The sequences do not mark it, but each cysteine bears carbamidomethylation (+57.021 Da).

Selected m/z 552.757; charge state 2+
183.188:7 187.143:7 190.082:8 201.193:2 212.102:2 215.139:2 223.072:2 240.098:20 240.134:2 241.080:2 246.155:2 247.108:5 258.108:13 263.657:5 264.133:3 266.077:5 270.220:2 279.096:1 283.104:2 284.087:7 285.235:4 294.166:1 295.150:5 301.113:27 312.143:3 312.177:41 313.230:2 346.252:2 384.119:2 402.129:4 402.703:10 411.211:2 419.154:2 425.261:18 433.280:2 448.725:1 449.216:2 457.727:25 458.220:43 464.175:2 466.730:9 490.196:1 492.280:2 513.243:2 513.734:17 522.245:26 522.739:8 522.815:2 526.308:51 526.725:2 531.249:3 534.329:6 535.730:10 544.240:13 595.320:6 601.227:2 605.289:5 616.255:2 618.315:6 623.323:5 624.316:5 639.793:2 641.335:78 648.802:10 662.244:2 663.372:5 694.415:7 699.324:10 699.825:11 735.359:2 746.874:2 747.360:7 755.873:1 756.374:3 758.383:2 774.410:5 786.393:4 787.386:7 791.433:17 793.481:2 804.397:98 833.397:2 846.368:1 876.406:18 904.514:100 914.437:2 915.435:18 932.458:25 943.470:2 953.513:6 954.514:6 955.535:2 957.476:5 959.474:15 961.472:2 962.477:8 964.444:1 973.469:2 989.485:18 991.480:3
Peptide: [+43.0058]-EQYDTIHR
Estimated probability: 99%
Mods: carbamylation on the N-terminus | Formula: C46H69N15O17 | Explained intensity: 51% | Protein's organism: Homo sapiens | Precursor neutral mass: 1103.499 Da | Order not shown by the fragments: H7-R8
Assigned peaks: 312.177 y2, 425.261 y3, 526.308 y4, 263.657 y4²⁺, 641.335 y5, 804.397 y6, 402.703 y6²⁺, 932.458 y7, 466.730 y7²⁺, 301.113 b2, 464.175 b3, 294.166 y2-H2O, 295.150 y2-NH3, 623.323 y5-H2O, 786.393 y6-H2O, 914.437 y7-H2O, 915.435 y7-NH3, 457.727 y7-H2O²⁺, 458.220 y7-NH3²⁺, 283.104 b2-H2O, 284.087 b2-NH3, 662.244 b5-H2O, 544.240 parent-NH3²⁺, 187.143 int(TI-CO), 215.139 int(TI), 279.096 int(YD)

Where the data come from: Sample origin: Homo sapiens. Sample conditions: strain: BT-474; material: cultured breast cancer cells; extract: full proteome, hydrophilic strong anion exchange fractionation; fraction: 14. The peptides come from proteins digested with trypsin. Fragmentation was done with HCD.